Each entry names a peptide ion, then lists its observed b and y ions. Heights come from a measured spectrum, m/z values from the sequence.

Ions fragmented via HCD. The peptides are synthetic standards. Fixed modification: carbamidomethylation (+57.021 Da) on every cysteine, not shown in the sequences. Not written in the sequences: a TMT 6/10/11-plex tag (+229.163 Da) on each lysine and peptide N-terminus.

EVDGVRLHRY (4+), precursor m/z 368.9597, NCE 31
359.213/100 [b1]
450.762/80 [y7^2]
508.275/39 [y8^2]
458.281/21 [b2]
475.241/11 [y3]
588.325/11 [y4]
338.182/7 [y2]
372.717/7 [y5^2]
422.251/7 [y6^2]
573.308/7 [b3]
300.844/6 [y7^3]
182.081/2 [y1]
238.124/2 [y3^2]
557.809/2 [y9^2]
630.330/2 [b4]
281.836/1 [y6^3]
294.666/1 [y4^2]
443.253/1 [b6^2]

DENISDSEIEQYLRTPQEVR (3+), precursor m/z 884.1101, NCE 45
588.283/100 [b3]
175.119/80 [y1]
274.187/76 [y2]
345.197/50 [b1]
474.240/40 [b2]
903.426/40 [b6]
628.341/29 [y5]
701.367/28 [b4]
1119.500/24 [b8]
990.458/13 [b7]
729.389/12 [y6]
788.399/11 [b5]
874.452/8 [y14^2]
403.230/6 [y3]
645.352/6 [y10^2]
766.415/4 [y12^2]
531.289/3 [y4]
314.674/2 [y5^2]
1232.584/2 [b9]

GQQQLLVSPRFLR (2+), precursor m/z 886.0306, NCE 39
671.367/100 [b4]
175.119/79 [y1]
784.451/75 [b5]
897.536/70 [b6]
415.250/68 [b2]
543.309/54 [b3]
287.192/53 [b1]
996.604/42 [b7]
1083.636/25 [b8]
668.899/21 [b10^2]
435.271/19 [y3]
688.425/19 [y5]
288.203/16 [y2]
775.457/15 [y6]
742.433/14 [b11^2]
742.938/10 [y12^2]
798.975/10 [b12^2]
1100.694/8 [y9]
874.526/7 [y7]
987.610/7 [y8]
1228.752/6 [y10]
678.909/5 [y11^2]

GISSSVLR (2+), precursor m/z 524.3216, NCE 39
175.119/100 [y1]
661.372/35 [b5]
760.440/22 [b6]
287.192/15 [b1]
761.452/10 [y7]
400.276/9 [b2]
574.340/9 [b4]
873.524/9 [b7]
648.367/7 [y6]
288.203/6 [y2]
487.308/6 [b3]
561.336/3 [y5]
387.271/2 [y3]
474.303/2 [y4]

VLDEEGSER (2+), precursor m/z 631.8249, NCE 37
557.350/100 [b3]
175.119/94 [y1]
706.300/90 [y6]
329.239/63 [b1]
448.215/63 [y4]
686.392/47 [b4]
934.411/45 [y8]
577.258/34 [y5]
815.435/34 [b5]
442.323/26 [b2]
1088.531/26 [b8]
872.456/25 [b6]
821.327/22 [y7]
959.488/18 [b7]
304.162/7 [y2]
391.194/4 [y3]

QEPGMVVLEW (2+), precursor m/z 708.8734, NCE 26
871.455/100 [b6]
970.523/97 [b7]
1083.607/60 [b8]
772.386/45 [b5]
1212.650/34 [b9]
205.097/21 [y1]
334.140/17 [y2]
487.271/9 [b2]
447.224/6 [y3]